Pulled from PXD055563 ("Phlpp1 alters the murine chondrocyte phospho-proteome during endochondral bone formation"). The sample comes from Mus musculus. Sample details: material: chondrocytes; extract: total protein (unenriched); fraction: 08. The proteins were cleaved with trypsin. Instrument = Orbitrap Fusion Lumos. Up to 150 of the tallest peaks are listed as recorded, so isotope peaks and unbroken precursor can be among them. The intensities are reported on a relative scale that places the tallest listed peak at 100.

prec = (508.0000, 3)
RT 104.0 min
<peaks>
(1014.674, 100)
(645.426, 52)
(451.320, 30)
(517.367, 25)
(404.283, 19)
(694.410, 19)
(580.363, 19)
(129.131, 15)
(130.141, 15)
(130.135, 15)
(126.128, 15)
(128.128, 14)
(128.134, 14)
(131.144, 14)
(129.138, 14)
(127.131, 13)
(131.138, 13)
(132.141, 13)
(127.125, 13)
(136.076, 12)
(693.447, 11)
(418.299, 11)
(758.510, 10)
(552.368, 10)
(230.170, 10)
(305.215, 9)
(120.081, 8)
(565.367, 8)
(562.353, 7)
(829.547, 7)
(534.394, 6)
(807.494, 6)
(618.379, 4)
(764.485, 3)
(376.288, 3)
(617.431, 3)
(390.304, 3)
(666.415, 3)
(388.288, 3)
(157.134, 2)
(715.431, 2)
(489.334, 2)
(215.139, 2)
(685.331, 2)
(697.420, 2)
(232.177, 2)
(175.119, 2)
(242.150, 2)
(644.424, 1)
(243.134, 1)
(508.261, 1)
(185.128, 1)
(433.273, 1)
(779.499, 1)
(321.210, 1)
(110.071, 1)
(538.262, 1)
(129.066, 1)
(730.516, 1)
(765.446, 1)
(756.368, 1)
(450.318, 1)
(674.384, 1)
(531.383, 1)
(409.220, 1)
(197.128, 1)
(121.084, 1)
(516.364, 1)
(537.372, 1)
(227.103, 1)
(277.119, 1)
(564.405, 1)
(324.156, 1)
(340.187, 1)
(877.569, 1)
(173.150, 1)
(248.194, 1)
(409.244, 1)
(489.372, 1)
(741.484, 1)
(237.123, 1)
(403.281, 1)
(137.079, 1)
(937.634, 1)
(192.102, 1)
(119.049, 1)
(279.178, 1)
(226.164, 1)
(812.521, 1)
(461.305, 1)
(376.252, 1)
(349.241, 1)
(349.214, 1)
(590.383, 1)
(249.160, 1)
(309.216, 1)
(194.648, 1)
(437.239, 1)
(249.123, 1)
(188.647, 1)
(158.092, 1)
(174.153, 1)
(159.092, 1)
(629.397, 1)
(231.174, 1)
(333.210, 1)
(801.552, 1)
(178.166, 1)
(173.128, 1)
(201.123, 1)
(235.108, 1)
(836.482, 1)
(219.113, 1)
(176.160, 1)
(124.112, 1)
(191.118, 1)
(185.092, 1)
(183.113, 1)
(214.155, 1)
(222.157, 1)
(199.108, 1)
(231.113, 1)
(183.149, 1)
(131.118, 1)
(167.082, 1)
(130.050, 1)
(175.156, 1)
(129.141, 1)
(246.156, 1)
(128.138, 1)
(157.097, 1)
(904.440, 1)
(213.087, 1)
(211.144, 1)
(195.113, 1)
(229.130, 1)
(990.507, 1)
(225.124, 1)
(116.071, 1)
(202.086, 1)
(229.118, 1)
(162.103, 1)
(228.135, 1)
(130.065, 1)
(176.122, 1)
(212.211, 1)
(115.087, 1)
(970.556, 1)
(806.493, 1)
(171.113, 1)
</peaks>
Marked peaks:
126.128	reporter
127.125	reporter
127.131	reporter
128.128	reporter
128.134	reporter
128.138	reporter
129.131	reporter
129.138	reporter
129.141	reporter
130.135	reporter
130.141	reporter
131.138	reporter
131.144	reporter
132.141	reporter
157.134	int. LA-CO
185.128	int. LA
214.155	int. LQ-CO
215.139	int. LE-CO
225.124	int. LE-H2O
226.164	y1++
242.150	int. LQ
243.134	int. LE
305.215	tag ion
376.288	a1+
404.283	b1+
451.320	y1+
489.372	a2+
517.367	b2+
562.353	y2-H2O+
580.363	y2+
617.431	a3+
645.426	b3+
693.447	y3+
730.516	a4+
741.484	b4-NH3+
758.510	b4+
764.485	y4+
801.552	a5+
812.521	b5-NH3+
829.547	b5+
877.569	y5+
Match: [+304.2071]-VLQLALEK[+304.2071]
Reliability: 99%
Modified residues: a TMTpro tag on the N-terminus and a TMTpro tag on K8
Molecular formula: C58[13C]14H126N12[15N]4O18
Explained intensity: 59%
Cleavages seen: 7 of 7
From protein: Antiviral innate immune response receptor RIG-I (Rigi, Q6Q899)